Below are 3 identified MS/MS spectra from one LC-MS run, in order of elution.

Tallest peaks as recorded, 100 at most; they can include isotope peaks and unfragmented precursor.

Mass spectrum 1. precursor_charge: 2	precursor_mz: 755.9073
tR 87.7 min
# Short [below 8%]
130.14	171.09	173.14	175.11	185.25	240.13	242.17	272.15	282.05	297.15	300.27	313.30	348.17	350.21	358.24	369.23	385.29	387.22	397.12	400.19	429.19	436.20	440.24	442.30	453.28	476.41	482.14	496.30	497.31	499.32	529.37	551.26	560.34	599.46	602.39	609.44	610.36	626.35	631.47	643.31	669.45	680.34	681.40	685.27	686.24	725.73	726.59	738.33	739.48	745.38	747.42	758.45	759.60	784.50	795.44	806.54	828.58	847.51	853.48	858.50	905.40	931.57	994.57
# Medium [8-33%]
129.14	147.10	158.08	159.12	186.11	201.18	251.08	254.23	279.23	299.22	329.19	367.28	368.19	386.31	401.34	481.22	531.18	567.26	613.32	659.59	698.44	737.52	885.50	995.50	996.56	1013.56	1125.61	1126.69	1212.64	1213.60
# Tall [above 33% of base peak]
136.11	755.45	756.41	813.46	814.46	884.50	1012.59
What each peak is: 175.11 [y1], 401.34 [y3], 613.32 [y5], 813.46 [y7], 884.50 [y8], 1012.59 [y9], 1125.61 [y10], 1212.64 [y11], 186.11 [b2], 299.22 [b3], 386.31 [b4], 698.44 [b7], 995.50 [b10], 994.57 [y9-H2O], 368.19 [b4-H2O], 481.22 [b5-H2O], 609.44 [b6-H2O], 610.36 [b6-NH3], 680.34 [b7-H2O], 358.24 [a4], 599.46 [a6], 158.08 [a2 or y1-NH3], 482.14 [b5-H2O isotope], 814.46 [y7 isotope], 885.50 [y8 isotope], 996.56 [b10 isotope], 1013.56 [y9 isotope], 1126.69 [y10 isotope], 1213.60 [y11 isotope]
Interpretation: NALSLQAPCPDIIR
Estimated confidence: highly likely

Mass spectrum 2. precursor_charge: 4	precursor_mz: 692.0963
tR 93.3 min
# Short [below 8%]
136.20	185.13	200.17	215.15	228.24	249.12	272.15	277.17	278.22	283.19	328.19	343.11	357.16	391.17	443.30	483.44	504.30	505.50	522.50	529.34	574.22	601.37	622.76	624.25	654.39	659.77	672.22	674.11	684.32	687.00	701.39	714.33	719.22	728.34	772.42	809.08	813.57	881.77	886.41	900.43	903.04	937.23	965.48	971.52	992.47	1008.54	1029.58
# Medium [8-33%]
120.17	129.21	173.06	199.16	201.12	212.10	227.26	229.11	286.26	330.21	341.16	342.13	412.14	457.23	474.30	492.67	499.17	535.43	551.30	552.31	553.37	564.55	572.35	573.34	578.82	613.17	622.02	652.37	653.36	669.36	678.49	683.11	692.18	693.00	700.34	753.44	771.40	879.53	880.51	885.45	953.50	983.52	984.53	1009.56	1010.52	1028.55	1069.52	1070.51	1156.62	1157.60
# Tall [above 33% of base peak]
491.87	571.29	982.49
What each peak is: 278.22 [y2], 474.30 [y4], 700.34 [y6], 885.45 [y8], 982.49 [y9], 491.87 [y9^2+], 1069.52 [y10], 535.43 [y10^2+], 201.12 [b2], 900.43 [b8], 971.52 [b9], 1028.55 [b10], 564.55 [b11^2+], 622.02 [b12^2+], 678.49 [b13^2+], 457.23 [y4-NH3], 965.48 [y9-NH3], 953.50 [b9-H2O], 1010.52 [b10-H2O], 669.36 [b13-H2O^2+], 173.06 [a2], 571.29 [y5 or b5], 771.40 [y7 or b7], 701.39 [y6 isotope], 886.41 [y8 isotope], 983.52 [y9 isotope], 1029.58 [b10 isotope], 1070.51 [y10 isotope]
Interpretation: EALEKAEEAGVDLVEISPNAEPPVCR
Estimated confidence: highly likely

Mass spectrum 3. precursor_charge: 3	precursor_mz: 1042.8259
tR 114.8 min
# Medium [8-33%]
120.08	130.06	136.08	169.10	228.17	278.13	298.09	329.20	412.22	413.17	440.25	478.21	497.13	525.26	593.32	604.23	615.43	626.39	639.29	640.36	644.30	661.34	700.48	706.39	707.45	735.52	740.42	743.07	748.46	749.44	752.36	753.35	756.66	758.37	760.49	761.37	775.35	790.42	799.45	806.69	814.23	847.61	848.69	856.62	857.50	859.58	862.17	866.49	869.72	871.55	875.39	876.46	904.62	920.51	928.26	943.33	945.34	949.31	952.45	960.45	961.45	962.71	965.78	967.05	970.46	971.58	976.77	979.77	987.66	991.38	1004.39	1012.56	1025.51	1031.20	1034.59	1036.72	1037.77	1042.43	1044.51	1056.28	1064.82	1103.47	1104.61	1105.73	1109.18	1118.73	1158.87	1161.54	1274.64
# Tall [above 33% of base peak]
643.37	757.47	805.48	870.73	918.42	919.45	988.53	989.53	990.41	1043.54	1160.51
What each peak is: 278.13 [y2], 478.21 [y4], 593.32 [y5], 706.39 [y6], 918.42 [y8], 1103.47 [y10], 1160.51 [y11], 1274.64 [y12], 661.34 [b5], 875.39 [b7], 988.53 [b8], 700.48 [b12^2+], 870.73 [b15^2+], 970.46 [b8-H2O], 960.45 [a8], 643.37 [b11^2+ or b5-H2O], 1012.56 [b18^2+ or y19-H2O^2+], 120.08 [immonium F], 707.45 [y6 isotope], 919.45 [y8 isotope], 1161.54 [y11 isotope]
Interpretation: NFFDHVDIPAENINLLNGNAPDIDAECR
Estimated confidence: highly likely

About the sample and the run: Digested with trypsin. These are HCD spectra acquired on Orbitrap Fusion. Fragment tolerance: 0.5 m/z.